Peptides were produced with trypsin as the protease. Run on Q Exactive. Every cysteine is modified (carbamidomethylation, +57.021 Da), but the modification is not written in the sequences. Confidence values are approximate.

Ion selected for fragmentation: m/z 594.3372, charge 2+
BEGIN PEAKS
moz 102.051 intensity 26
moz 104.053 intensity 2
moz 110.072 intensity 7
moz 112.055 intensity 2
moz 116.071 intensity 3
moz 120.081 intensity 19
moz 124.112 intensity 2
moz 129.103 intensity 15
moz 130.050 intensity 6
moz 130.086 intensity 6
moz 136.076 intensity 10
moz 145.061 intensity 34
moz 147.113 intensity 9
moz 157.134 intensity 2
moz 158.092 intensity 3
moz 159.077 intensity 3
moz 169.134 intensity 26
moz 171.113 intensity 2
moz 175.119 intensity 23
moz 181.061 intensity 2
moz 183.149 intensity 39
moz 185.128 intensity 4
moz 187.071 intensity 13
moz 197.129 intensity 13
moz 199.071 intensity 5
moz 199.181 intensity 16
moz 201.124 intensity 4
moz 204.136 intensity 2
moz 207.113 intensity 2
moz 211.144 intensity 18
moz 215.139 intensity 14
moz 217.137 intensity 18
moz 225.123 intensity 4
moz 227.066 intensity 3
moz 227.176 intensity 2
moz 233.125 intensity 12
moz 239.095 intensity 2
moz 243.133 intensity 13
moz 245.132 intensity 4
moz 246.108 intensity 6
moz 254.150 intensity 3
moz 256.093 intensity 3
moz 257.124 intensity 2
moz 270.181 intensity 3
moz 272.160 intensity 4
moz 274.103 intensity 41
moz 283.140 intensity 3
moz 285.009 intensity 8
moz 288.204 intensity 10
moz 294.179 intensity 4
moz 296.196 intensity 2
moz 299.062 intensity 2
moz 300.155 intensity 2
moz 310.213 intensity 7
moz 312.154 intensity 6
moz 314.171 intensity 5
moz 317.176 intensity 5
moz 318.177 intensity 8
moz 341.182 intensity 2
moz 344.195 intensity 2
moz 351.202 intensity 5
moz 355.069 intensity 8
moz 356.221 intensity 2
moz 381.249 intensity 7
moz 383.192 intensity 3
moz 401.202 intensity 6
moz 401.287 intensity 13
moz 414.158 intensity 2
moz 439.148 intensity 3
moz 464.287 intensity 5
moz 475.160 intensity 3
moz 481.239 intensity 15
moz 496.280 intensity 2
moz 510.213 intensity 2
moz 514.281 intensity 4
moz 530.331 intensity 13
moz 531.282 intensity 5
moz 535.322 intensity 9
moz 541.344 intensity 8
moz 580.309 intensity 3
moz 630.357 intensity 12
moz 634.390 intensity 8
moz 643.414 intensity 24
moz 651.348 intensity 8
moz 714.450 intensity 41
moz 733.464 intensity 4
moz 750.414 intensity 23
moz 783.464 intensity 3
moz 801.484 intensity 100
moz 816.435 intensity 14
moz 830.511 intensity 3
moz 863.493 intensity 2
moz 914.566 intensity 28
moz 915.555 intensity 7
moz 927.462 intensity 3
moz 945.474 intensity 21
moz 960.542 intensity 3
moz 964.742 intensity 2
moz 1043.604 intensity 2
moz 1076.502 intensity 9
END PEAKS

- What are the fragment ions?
  - b2, 145.061
- y1-NH3, 158.092
- y1, 175.119
- a3, 246.108
- internal-LSA-H2O, 254.150
- b3-H2O, 256.093
- internal-LSA, 272.160
- b3, 274.103
- y2, 288.204
- internal-GEL, 300.155
- internal-ALE, 314.171
- internal-LEI, 356.221
- internal-ELSA, 401.202
- y3, 401.287
- y4, 530.331
- y5, 643.414
- y6, 714.450
- y7, 801.484
- y8, 914.566
- y9, 1043.604

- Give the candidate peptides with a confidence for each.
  {"SGELSALEIIR": "firm"}
Likely interfering peptide: LLPIVAVYGNK/2 at m/z 593.87, with y1 147.113, b2 227.176, y3 318.177, y4 481.239, y5 580.309, y6 651.348, y7 750.414